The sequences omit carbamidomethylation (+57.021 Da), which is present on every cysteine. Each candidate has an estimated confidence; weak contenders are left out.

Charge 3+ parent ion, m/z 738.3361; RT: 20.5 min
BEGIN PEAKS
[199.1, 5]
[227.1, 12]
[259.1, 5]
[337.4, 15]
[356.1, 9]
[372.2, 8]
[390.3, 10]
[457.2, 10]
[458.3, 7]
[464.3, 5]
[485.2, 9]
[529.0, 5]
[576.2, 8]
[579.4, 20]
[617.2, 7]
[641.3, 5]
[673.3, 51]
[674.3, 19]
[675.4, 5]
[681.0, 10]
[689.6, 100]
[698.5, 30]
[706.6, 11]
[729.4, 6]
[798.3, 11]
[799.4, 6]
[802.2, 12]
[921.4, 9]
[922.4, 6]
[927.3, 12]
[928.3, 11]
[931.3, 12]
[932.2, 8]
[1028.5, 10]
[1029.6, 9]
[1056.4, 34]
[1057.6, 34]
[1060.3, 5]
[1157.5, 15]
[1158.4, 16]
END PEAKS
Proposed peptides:
1. SQRPSLEEEPEEEPGEGGTR (confident)
Share of listed intensity explained: 49%; Backbone bonds with an ion: 10 of 19; From protein: Protein phosphatase 1 regulatory subunit 3E (PPP1R3E, Q9H7J1); Residues: 29-48; Residues the ladder does not order: S1-R3, P4-E7, G15-E16, G17-R20
What each peak is: 673.3: y7 | 1056.4: b9 | 579.4: y11^2+ | 674.3: y7 isotope | 1157.5: y11 | 337.4: y7^2+ | 927.3: b8 | 931.3: y9 | 802.2: y8 | 706.6: b12^2+ | 798.3: b7 | 1028.5: a9 | 390.3: y4 | 921.4: y17^2+ | 576.2: y6 | 932.2: y9 isotope | 799.4: b7 isotope | 641.3: a6 | 259.1: y2-17 | 464.3: b8^2+ | 1060.3: y10 | 199.1: b2-17

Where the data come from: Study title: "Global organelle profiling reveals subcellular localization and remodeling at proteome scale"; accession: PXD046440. The study covers Homo sapiens and Human coronavirus OC43. Recorded for this sample: strain: HEK293; material: cells. Digestion of the proteins employed trypsin. Instrument: Orbitrap Fusion Lumos; fragmentation: HCD. Fragment m/z values are accurate only to about 0.5.